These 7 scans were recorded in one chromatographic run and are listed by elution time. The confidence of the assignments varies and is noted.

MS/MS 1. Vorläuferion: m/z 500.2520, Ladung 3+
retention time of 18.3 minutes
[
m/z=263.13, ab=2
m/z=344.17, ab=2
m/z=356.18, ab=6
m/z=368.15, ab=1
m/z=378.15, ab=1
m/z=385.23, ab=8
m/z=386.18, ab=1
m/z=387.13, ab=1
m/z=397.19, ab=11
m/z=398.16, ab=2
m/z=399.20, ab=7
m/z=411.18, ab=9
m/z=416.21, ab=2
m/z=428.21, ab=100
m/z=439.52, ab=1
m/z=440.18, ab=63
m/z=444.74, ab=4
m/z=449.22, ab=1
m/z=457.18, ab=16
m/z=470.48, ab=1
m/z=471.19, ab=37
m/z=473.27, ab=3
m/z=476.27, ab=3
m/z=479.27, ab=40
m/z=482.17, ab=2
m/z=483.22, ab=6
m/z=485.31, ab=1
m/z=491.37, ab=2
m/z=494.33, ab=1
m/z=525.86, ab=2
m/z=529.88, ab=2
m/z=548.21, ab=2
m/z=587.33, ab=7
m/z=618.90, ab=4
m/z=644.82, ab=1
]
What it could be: unknown

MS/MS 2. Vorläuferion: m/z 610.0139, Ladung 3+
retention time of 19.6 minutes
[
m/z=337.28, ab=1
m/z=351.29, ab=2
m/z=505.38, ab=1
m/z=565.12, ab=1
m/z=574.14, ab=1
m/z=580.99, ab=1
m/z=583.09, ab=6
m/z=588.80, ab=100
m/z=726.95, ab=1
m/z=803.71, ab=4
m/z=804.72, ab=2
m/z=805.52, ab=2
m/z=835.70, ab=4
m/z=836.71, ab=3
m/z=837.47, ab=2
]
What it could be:
1) [TMT6plex]-NK[TMT6plex]PTM[Oxidation]NYEK[TMT6plex]: 90%
Matched peaks: nothing assigned

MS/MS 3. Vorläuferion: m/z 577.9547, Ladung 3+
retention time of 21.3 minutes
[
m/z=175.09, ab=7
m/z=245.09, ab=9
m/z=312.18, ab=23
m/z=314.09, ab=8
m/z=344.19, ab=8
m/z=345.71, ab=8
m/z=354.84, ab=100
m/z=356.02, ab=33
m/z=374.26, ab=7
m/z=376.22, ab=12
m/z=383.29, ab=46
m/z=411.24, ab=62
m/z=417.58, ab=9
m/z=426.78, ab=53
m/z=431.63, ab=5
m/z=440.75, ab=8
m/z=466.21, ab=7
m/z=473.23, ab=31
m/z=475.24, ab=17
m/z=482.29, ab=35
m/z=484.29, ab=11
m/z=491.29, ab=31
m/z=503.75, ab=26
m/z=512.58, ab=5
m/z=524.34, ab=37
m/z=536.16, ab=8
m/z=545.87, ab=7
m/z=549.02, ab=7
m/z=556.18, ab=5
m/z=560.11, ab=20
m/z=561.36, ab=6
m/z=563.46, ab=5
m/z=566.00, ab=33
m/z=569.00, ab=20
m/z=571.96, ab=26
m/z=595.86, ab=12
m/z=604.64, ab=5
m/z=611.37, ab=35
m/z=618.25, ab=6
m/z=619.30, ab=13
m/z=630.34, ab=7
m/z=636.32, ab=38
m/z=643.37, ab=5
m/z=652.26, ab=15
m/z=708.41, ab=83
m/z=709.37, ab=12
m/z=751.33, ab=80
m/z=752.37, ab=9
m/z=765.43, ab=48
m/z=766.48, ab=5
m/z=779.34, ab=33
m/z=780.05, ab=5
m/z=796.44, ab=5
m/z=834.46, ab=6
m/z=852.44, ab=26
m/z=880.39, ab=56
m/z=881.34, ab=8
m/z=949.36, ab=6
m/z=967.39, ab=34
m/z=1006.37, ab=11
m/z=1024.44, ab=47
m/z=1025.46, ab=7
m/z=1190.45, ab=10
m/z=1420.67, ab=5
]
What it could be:
1) [TMT6plex]-SEDDM[Oxidation]GTDFIK[TMT6plex]: 80%
2) another sequence or form: 20%
Matched peaks:
[
m/z=175.09, ab=7, annotation=?
m/z=245.09, ab=9, annotation=y2²⁺
m/z=312.18, ab=23, annotation=?
m/z=314.09, ab=8, annotation=?
m/z=344.19, ab=8, annotation=?
m/z=345.71, ab=8, annotation=?
m/z=354.84, ab=100, annotation=?
m/z=356.02, ab=33, annotation=?
m/z=374.26, ab=7, annotation=?
m/z=376.22, ab=12, annotation=y1
m/z=383.29, ab=46, annotation=?
m/z=411.24, ab=62, annotation=?
m/z=417.58, ab=9, annotation=y5-H2O²⁺
m/z=426.78, ab=53, annotation=y5²⁺
m/z=431.63, ab=5, annotation=b6-H2O²⁺
m/z=440.75, ab=8, annotation=b6²⁺
m/z=466.21, ab=7, annotation=?
m/z=473.23, ab=31, annotation=?
m/z=475.24, ab=17, annotation=?
m/z=482.29, ab=35, annotation=b7-H2O²⁺
m/z=484.29, ab=11, annotation=?
m/z=491.29, ab=31, annotation=b7²⁺
m/z=503.75, ab=26, annotation=?
m/z=512.58, ab=5, annotation=?
m/z=524.34, ab=37, annotation=?
m/z=536.16, ab=8, annotation=?
m/z=545.87, ab=7, annotation=?
m/z=549.02, ab=7, annotation=?
m/z=556.18, ab=5, annotation=?
m/z=560.11, ab=20, annotation=?
m/z=561.36, ab=6, annotation=?
m/z=563.46, ab=5, annotation=?
m/z=566.00, ab=33, annotation=?
m/z=569.00, ab=20, annotation=?
m/z=571.96, ab=26, annotation=prec-H2O³⁺
m/z=595.86, ab=12, annotation=?
m/z=604.64, ab=5, annotation=?
m/z=611.37, ab=35, annotation=?
m/z=618.25, ab=6, annotation=y3-H2O
m/z=619.30, ab=13, annotation=y3-NH3
m/z=630.34, ab=7, annotation=?
m/z=636.32, ab=38, annotation=y3
m/z=643.37, ab=5, annotation=?
m/z=652.26, ab=15, annotation=?
m/z=708.41, ab=83, annotation=y10²⁺
m/z=709.37, ab=12, annotation=?
m/z=751.33, ab=80, annotation=y4
m/z=752.37, ab=9, annotation=y4 iso1
m/z=765.43, ab=48, annotation=?
m/z=766.48, ab=5, annotation=?
m/z=779.34, ab=33, annotation=?
m/z=780.05, ab=5, annotation=?
m/z=796.44, ab=5, annotation=?
m/z=834.46, ab=6, annotation=y5-H2O
m/z=852.44, ab=26, annotation=y5
m/z=880.39, ab=56, annotation=b6
m/z=881.34, ab=8, annotation=b6 iso1
m/z=949.36, ab=6, annotation=?
m/z=967.39, ab=34, annotation=?
m/z=1006.37, ab=11, annotation=?
m/z=1024.44, ab=47, annotation=?
m/z=1025.46, ab=7, annotation=?
m/z=1190.45, ab=10, annotation=?
m/z=1420.67, ab=5, annotation=?
]

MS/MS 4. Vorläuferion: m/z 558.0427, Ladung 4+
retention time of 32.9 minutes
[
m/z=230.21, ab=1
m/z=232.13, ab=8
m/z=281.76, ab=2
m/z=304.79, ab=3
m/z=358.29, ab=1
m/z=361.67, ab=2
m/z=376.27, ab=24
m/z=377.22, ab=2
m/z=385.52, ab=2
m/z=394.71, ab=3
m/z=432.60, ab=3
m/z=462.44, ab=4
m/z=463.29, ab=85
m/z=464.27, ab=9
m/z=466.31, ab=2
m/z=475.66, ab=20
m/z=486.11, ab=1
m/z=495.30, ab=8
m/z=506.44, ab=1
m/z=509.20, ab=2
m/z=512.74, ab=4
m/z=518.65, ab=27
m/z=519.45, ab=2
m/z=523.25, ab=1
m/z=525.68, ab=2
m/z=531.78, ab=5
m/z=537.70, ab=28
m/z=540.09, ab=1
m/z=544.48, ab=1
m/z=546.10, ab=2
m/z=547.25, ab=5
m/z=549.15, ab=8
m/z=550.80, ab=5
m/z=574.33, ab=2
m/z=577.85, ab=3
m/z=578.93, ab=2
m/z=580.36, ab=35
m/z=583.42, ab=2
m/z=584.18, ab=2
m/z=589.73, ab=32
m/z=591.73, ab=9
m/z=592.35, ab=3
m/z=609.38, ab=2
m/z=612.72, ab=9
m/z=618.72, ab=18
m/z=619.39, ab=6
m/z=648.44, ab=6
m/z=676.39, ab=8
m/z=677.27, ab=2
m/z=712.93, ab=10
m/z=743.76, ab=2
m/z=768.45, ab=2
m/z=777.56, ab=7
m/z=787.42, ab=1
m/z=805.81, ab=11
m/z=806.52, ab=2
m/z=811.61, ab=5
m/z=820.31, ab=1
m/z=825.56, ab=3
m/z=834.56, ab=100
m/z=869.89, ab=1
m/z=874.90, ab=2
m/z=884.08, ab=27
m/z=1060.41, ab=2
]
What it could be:
1) [TMT6plex]-QHLNC[Carbamidomethyl]YHLEEGGVSK[TMT6plex]: 99%
Matched peaks:
[
m/z=230.21, ab=1, annotation=?
m/z=232.13, ab=8, annotation=y2²⁺
m/z=281.76, ab=2, annotation=?
m/z=304.79, ab=3, annotation=b3²⁺
m/z=358.29, ab=1, annotation=?
m/z=361.67, ab=2, annotation=b4²⁺
m/z=376.27, ab=24, annotation=y1
m/z=377.22, ab=2, annotation=y1 iso1
m/z=385.52, ab=2, annotation=?
m/z=394.71, ab=3, annotation=?
m/z=432.60, ab=3, annotation=?
m/z=462.44, ab=4, annotation=?
m/z=463.29, ab=85, annotation=y2
m/z=464.27, ab=9, annotation=y2 iso1
m/z=466.31, ab=2, annotation=?
m/z=475.66, ab=20, annotation=b9³⁺
m/z=486.11, ab=1, annotation=?
m/z=495.30, ab=8, annotation=b2
m/z=506.44, ab=1, annotation=?
m/z=509.20, ab=2, annotation=?
m/z=512.74, ab=4, annotation=?
m/z=518.65, ab=27, annotation=b10³⁺
m/z=519.45, ab=2, annotation=?
m/z=523.25, ab=1, annotation=?
m/z=525.68, ab=2, annotation=?
m/z=531.78, ab=5, annotation=?
m/z=537.70, ab=28, annotation=b11³⁺
m/z=540.09, ab=1, annotation=?
m/z=544.48, ab=1, annotation=?
m/z=546.10, ab=2, annotation=?
m/z=547.25, ab=5, annotation=?
m/z=549.15, ab=8, annotation=?
m/z=550.80, ab=5, annotation=?
m/z=574.33, ab=2, annotation=?
m/z=577.85, ab=3, annotation=?
m/z=578.93, ab=2, annotation=?
m/z=580.36, ab=35, annotation=a3
m/z=583.42, ab=2, annotation=?
m/z=584.18, ab=2, annotation=?
m/z=589.73, ab=32, annotation=b13³⁺
m/z=591.73, ab=9, annotation=b7²⁺
m/z=592.35, ab=3, annotation=?
m/z=609.38, ab=2, annotation=?
m/z=612.72, ab=9, annotation=?
m/z=618.72, ab=18, annotation=b14³⁺ or y14-H2O³⁺
m/z=619.39, ab=6, annotation=y4
m/z=648.44, ab=6, annotation=b8²⁺
m/z=676.39, ab=8, annotation=y5
m/z=677.27, ab=2, annotation=y5 iso1
m/z=712.93, ab=10, annotation=b9²⁺
m/z=743.76, ab=2, annotation=?
m/z=768.45, ab=2, annotation=?
m/z=777.56, ab=7, annotation=b10²⁺
m/z=787.42, ab=1, annotation=?
m/z=805.81, ab=11, annotation=b11²⁺
m/z=806.52, ab=2, annotation=?
m/z=811.61, ab=5, annotation=y12²⁺
m/z=820.31, ab=1, annotation=?
m/z=825.56, ab=3, annotation=b12-H2O²⁺
m/z=834.56, ab=100, annotation=b12²⁺
m/z=869.89, ab=1, annotation=?
m/z=874.90, ab=2, annotation=b13-H2O²⁺
m/z=884.08, ab=27, annotation=b13²⁺
m/z=1060.41, ab=2, annotation=?
]

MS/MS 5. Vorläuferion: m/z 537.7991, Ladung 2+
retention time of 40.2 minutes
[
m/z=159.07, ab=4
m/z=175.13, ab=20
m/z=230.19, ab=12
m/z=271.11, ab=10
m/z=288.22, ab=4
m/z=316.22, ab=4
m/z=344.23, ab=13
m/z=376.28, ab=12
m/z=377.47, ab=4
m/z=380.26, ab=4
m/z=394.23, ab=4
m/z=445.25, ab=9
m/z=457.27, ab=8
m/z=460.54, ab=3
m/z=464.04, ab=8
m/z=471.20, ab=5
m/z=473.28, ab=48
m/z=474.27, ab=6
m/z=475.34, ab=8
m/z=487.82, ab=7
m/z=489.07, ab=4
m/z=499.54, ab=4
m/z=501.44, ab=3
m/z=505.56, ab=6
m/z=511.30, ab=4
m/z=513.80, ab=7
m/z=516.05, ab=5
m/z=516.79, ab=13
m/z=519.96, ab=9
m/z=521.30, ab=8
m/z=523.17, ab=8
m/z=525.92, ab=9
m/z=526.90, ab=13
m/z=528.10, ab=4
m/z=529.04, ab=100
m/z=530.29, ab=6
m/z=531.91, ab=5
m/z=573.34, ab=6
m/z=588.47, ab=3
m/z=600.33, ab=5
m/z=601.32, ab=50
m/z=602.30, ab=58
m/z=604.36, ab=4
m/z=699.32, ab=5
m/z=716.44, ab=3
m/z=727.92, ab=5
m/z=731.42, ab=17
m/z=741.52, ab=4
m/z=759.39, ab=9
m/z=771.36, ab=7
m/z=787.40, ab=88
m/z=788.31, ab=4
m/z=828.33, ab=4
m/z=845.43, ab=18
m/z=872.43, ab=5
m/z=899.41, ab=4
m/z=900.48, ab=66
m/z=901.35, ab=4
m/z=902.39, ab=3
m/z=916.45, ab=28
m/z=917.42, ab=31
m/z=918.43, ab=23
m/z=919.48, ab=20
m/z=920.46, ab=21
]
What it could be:
1) [TMT6plex]-NEGAWLR: 99%
Matched peaks:
[
m/z=159.07, ab=4, annotation=W immonium
m/z=175.13, ab=20, annotation=y1
m/z=230.19, ab=12, annotation=?
m/z=271.11, ab=10, annotation=y2-NH3
m/z=288.22, ab=4, annotation=y2
m/z=316.22, ab=4, annotation=a1
m/z=344.23, ab=13, annotation=b1
m/z=376.28, ab=12, annotation=?
m/z=377.47, ab=4, annotation=?
m/z=380.26, ab=4, annotation=?
m/z=394.23, ab=4, annotation=?
m/z=445.25, ab=9, annotation=a2
m/z=457.27, ab=8, annotation=y3-NH3
m/z=460.54, ab=3, annotation=?
m/z=464.04, ab=8, annotation=?
m/z=471.20, ab=5, annotation=?
m/z=473.28, ab=48, annotation=b2
m/z=474.27, ab=6, annotation=y3
m/z=475.34, ab=8, annotation=?
m/z=487.82, ab=7, annotation=?
m/z=489.07, ab=4, annotation=?
m/z=499.54, ab=4, annotation=?
m/z=501.44, ab=3, annotation=?
m/z=505.56, ab=6, annotation=?
m/z=511.30, ab=4, annotation=?
m/z=513.80, ab=7, annotation=?
m/z=516.05, ab=5, annotation=?
m/z=516.79, ab=13, annotation=?
m/z=519.96, ab=9, annotation=?
m/z=521.30, ab=8, annotation=?
m/z=523.17, ab=8, annotation=?
m/z=525.92, ab=9, annotation=?
m/z=526.90, ab=13, annotation=?
m/z=528.10, ab=4, annotation=?
m/z=529.04, ab=100, annotation=prec-H2O²⁺
m/z=530.29, ab=6, annotation=b3
m/z=531.91, ab=5, annotation=?
m/z=573.34, ab=6, annotation=a4
m/z=588.47, ab=3, annotation=?
m/z=600.33, ab=5, annotation=?
m/z=601.32, ab=50, annotation=b4
m/z=602.30, ab=58, annotation=y5
m/z=604.36, ab=4, annotation=?
m/z=699.32, ab=5, annotation=?
m/z=716.44, ab=3, annotation=?
m/z=727.92, ab=5, annotation=?
m/z=731.42, ab=17, annotation=y6
m/z=741.52, ab=4, annotation=?
m/z=759.39, ab=9, annotation=a5
m/z=771.36, ab=7, annotation=?
m/z=787.40, ab=88, annotation=b5
m/z=788.31, ab=4, annotation=b5 iso1
m/z=828.33, ab=4, annotation=?
m/z=845.43, ab=18, annotation=?
m/z=872.43, ab=5, annotation=?
m/z=899.41, ab=4, annotation=?
m/z=900.48, ab=66, annotation=b6
m/z=901.35, ab=4, annotation=b6 iso1
m/z=902.39, ab=3, annotation=?
m/z=916.45, ab=28, annotation=?
m/z=917.42, ab=31, annotation=?
m/z=918.43, ab=23, annotation=?
m/z=919.48, ab=20, annotation=?
m/z=920.46, ab=21, annotation=?
]

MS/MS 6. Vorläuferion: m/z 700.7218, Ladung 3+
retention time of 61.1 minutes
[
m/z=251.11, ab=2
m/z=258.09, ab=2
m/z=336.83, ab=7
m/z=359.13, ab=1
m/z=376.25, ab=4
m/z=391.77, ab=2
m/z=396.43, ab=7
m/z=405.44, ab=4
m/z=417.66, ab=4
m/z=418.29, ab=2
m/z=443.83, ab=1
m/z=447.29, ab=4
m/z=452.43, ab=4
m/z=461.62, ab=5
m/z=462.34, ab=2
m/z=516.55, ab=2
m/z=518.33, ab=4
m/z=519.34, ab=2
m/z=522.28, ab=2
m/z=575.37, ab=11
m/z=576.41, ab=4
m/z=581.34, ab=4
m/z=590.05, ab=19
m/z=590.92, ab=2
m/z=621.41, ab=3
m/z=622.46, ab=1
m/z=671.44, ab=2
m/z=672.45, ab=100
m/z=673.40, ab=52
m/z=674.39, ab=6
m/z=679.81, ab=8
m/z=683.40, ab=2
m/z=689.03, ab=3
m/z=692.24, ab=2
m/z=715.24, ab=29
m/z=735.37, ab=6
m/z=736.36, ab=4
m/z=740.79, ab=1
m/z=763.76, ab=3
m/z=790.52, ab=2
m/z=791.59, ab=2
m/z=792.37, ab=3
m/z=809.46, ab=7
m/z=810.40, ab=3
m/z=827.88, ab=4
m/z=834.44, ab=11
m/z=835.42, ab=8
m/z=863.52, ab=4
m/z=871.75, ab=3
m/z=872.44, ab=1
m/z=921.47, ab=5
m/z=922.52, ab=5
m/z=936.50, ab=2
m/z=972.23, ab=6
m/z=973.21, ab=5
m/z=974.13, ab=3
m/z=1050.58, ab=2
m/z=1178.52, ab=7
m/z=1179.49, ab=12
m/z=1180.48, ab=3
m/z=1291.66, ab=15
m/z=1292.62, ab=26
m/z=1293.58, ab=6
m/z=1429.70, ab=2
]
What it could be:
1) [TMT6plex]-EYVNVSQELHPGAAK[TMT6plex]: 99%
Matched peaks:
[
m/z=251.11, ab=2, annotation=?
m/z=258.09, ab=2, annotation=?
m/z=336.83, ab=7, annotation=y5²⁺
m/z=359.13, ab=1, annotation=?
m/z=376.25, ab=4, annotation=y1
m/z=391.77, ab=2, annotation=?
m/z=396.43, ab=7, annotation=?
m/z=405.44, ab=4, annotation=?
m/z=417.66, ab=4, annotation=?
m/z=418.29, ab=2, annotation=?
m/z=443.83, ab=1, annotation=?
m/z=447.29, ab=4, annotation=y2
m/z=452.43, ab=4, annotation=?
m/z=461.62, ab=5, annotation=?
m/z=462.34, ab=2, annotation=?
m/z=516.55, ab=2, annotation=?
m/z=518.33, ab=4, annotation=y3
m/z=519.34, ab=2, annotation=y3 iso1
m/z=522.28, ab=2, annotation=b2
m/z=575.37, ab=11, annotation=y4
m/z=576.41, ab=4, annotation=y4 iso1
m/z=581.34, ab=4, annotation=?
m/z=590.05, ab=19, annotation=b8²⁺
m/z=590.92, ab=2, annotation=?
m/z=621.41, ab=3, annotation=b3
m/z=622.46, ab=1, annotation=b3 iso1
m/z=671.44, ab=2, annotation=?
m/z=672.45, ab=100, annotation=y5
m/z=673.40, ab=52, annotation=y5 iso1
m/z=674.39, ab=6, annotation=?
m/z=679.81, ab=8, annotation=?
m/z=683.40, ab=2, annotation=y11²⁺
m/z=689.03, ab=3, annotation=?
m/z=692.24, ab=2, annotation=?
m/z=715.24, ab=29, annotation=b10²⁺
m/z=735.37, ab=6, annotation=b4
m/z=736.36, ab=4, annotation=?
m/z=740.79, ab=1, annotation=?
m/z=763.76, ab=3, annotation=?
m/z=790.52, ab=2, annotation=?
m/z=791.59, ab=2, annotation=?
m/z=792.37, ab=3, annotation=?
m/z=809.46, ab=7, annotation=y6
m/z=810.40, ab=3, annotation=y6 iso1
m/z=827.88, ab=4, annotation=?
m/z=834.44, ab=11, annotation=b5
m/z=835.42, ab=8, annotation=?
m/z=863.52, ab=4, annotation=?
m/z=871.75, ab=3, annotation=y14²⁺
m/z=872.44, ab=1, annotation=?
m/z=921.47, ab=5, annotation=b6
m/z=922.52, ab=5, annotation=y7
m/z=936.50, ab=2, annotation=?
m/z=972.23, ab=6, annotation=?
m/z=973.21, ab=5, annotation=?
m/z=974.13, ab=3, annotation=?
m/z=1050.58, ab=2, annotation=?
m/z=1178.52, ab=7, annotation=b8
m/z=1179.49, ab=12, annotation=y9
m/z=1180.48, ab=3, annotation=y9 iso1
m/z=1291.66, ab=15, annotation=b9
m/z=1292.62, ab=26, annotation=?
m/z=1293.58, ab=6, annotation=?
m/z=1429.70, ab=2, annotation=?
]

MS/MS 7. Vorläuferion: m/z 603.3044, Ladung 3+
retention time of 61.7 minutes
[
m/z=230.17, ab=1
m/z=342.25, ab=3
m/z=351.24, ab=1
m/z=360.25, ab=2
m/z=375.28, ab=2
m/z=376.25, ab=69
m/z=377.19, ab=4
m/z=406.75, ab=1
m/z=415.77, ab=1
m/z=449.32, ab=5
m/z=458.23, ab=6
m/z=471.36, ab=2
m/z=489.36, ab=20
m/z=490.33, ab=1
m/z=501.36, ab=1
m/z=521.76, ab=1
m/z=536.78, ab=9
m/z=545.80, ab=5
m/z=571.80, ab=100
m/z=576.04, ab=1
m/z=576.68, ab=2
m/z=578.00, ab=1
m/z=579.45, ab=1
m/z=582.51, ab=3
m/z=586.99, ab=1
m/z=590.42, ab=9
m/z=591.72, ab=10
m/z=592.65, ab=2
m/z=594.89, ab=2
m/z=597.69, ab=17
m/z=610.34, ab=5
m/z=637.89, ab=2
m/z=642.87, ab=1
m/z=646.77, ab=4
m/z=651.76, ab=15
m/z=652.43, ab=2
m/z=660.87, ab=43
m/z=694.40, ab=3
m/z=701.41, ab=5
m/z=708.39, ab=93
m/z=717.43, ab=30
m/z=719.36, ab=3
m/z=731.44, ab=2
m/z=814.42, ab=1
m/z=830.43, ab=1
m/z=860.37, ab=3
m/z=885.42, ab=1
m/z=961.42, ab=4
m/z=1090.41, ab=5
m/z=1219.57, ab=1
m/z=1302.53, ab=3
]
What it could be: no confident match

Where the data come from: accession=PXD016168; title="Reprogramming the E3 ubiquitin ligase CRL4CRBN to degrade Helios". The sample derives from Homo sapiens. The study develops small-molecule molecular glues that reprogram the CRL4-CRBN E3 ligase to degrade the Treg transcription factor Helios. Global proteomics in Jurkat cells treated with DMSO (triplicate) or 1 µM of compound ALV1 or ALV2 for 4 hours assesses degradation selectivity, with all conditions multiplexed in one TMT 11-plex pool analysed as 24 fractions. Sample details: run type: fraction series; strain: Jurkat; material: cells; health: T-cell acute lymphoblastic leukemia cell line; time: 4 hours; tmt channels: vehicle (DMSO) x3, ALV1 1 µM, ALV2 1 µM; fraction: 4. The peptides come from proteins digested with trypsin. Fragment spectra were generated by CID and measured on Orbitrap Fusion Lumos. Fragments were measured at unit resolution, so match them within 0.5 m/z.